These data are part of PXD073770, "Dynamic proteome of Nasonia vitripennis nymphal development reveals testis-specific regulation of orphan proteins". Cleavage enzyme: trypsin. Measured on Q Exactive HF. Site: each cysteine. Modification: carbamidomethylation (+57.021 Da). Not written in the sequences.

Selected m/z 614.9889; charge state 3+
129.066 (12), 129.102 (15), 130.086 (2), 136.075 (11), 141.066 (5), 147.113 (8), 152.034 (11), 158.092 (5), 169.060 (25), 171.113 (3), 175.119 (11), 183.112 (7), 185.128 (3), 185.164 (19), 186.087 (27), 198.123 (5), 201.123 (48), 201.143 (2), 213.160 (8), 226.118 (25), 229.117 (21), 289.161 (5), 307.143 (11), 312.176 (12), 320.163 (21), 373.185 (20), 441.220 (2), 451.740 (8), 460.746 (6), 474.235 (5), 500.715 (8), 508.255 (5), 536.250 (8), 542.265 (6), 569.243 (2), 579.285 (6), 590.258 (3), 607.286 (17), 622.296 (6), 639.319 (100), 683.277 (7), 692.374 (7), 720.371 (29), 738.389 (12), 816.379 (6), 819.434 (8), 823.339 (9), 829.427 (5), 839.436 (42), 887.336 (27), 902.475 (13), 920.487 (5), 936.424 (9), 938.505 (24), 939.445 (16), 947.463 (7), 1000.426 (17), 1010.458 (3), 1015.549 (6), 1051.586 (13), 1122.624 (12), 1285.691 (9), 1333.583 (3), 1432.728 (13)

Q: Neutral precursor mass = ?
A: 1841.945 Da; that is (m/z − 1.00728) times 3.

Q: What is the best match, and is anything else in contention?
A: GQPQFYALVTVPTEHR (confidence 0.99)

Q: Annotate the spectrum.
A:
175.119,y(1)
312.176,y(2)
441.220,y(3)
542.265,y(4)
639.319,y(5)
320.163,y(5) 2+
738.389,y(6)
839.436,y(7)
938.505,y(8)
1051.586,y(9)
1122.624,y(10)
1285.691,y(11)
186.087,b(2)
622.296,y(5)-NH3
720.371,y(6)-H2O
920.487,y(8)-H2O
460.746,y(8)-H2O 2+
169.060,b(2)-NH3
158.092,a(2)
183.112,int VT-H2O
185.128,int AL
185.164,int LV-CO
198.123,int QP-CO
201.123,int VT
213.160,int LV
226.118,int QP
373.185,int PQF
536.250,int PQFY
607.286,int PQFYA
136.075,Imm-Y

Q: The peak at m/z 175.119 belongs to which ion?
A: Identity of m/z 175.119: y(1) - the last residue (R), charge 1+.